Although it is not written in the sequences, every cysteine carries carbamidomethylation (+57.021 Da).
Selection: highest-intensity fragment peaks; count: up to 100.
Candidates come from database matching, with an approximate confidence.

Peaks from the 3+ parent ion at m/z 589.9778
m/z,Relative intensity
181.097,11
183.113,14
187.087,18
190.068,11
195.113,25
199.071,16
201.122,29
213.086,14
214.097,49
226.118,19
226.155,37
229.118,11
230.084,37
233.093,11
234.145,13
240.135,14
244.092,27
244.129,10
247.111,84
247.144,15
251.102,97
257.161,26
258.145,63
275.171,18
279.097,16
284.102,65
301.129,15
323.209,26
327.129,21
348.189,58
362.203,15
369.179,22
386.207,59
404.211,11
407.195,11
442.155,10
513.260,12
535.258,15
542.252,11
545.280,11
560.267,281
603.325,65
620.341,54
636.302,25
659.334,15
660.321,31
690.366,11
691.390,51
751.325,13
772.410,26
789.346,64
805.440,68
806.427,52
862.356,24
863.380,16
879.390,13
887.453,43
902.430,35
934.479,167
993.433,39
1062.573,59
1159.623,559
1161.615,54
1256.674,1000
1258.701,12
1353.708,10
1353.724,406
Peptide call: VM[+15.9949]PAPPPKENAW[+31.9898]VKR, 80%
Labelled peaks:
* 691.390 = y5
* 805.440 = y6
* 934.479 = y7
* 1062.573 = y8
* 1159.623 = y9
* 1256.674 = y10
* 1353.724 = y11
* 247.111 = b2
* 603.325 = y4-NH3
* 183.113 = b2-CH4SO
* 195.113 = int(PP)
* 226.155 = int(PK)
* 240.135 = int(KE-H2O)
* 244.092 = int(EN)
* 258.145 = int(KE)
* 323.209 = int(PPK)

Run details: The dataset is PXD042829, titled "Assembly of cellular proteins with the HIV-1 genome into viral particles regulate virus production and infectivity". The sample is from Homo sapiens. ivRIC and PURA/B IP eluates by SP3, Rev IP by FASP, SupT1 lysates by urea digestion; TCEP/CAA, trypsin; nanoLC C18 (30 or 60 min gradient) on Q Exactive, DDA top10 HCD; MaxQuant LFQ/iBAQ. The protease here was trypsin. Instrument = Q Exactive. The software merged each recognised isotope cluster into one peak at charge 1.